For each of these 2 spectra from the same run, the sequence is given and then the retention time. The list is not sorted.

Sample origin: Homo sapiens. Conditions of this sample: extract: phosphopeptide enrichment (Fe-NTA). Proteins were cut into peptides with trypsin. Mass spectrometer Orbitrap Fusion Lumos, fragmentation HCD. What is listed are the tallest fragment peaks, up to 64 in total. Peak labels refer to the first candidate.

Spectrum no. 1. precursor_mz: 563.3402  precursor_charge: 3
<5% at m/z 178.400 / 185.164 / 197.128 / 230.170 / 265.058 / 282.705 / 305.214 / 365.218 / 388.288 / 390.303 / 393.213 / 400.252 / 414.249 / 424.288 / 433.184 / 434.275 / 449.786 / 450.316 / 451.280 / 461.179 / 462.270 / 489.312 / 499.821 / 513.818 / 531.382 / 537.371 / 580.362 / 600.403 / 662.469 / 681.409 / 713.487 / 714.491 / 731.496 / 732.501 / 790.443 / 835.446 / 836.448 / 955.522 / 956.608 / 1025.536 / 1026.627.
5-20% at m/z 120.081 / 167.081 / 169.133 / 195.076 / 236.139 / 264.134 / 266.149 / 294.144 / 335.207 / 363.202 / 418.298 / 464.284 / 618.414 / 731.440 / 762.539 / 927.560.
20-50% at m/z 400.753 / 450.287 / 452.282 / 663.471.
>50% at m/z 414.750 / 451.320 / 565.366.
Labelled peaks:
- immonium F, 120.081
- internal-PV-CO, 169.133
- internal-PV, 197.128
- internal-PS[Phospho], 265.058
- y2++, 282.705
- tag ion, 305.214
- a1, 424.288
- y1, 451.320
- b1, 452.282
- internal-PS[Phospho]PV, 461.179
- a2, 537.371
- b2, 565.366
- y3, 663.471
- b4-H3PO4, 731.440
- y4, 762.539
- b6-H3PO4, 927.560
- b6, 1025.536
- b7-H3PO4, 1026.627
Peptide matches:
* [TMTpro]-FLPS[Phospho]PVVIK[TMTpro] (prob. 99%)
Eluted at 110.7 min

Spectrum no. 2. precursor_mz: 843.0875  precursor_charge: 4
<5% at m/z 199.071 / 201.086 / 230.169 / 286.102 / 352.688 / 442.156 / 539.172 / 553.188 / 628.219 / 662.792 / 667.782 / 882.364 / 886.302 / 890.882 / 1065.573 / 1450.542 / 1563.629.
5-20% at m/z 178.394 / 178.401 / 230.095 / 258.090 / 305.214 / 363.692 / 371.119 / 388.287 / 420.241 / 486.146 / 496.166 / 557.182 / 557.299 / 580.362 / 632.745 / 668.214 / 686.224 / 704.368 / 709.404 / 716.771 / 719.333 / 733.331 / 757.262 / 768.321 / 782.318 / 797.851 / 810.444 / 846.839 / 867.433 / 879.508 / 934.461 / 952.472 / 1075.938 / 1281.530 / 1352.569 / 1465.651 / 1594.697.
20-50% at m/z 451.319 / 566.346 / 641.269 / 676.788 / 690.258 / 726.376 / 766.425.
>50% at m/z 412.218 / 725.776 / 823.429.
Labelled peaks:
- internal-EA, 201.086
- internal-PC[Carbamidomethyl]-CO, 230.095
- internal-PC[Carbamidomethyl], 258.090
- tag ion, 305.214
- b3++, 352.688
- y3++, 363.692
- y4++, 412.218
- b1, 420.241
- y1, 451.319
- b2, 557.299
- y2, 566.346
- b7++, 632.745
- b8-H3PO4++, 641.269
- b9-H3PO4++, 676.788
- b8++, 690.258
- b3, 704.368
- b9-H2O++, 716.771
- b9++, 725.776
- y3, 726.376
- b10-H3PO4++, 733.331
- b10++, 782.318
- b11-H3PO4++, 797.851
- y4, 823.429
- b11++, 846.839
- b4, 867.433
- b12++, 882.364
- b13-H3PO4++, 890.882
- y5-H2O, 934.461
- y5, 952.472
- b8-H3PO4, 1281.530
- b9-H3PO4, 1352.569
- b9, 1450.542
- b10-H3PO4, 1465.651
- b10, 1563.629
- b11-H3PO4, 1594.697
Peptide matches:
* [TMTpro]-DHFYS[Phospho]DDDAIEADS[Phospho]EGDAEPC[Carbamidomethyl]DK[TMTpro] (prob. 99%)
Eluted at 49.3 min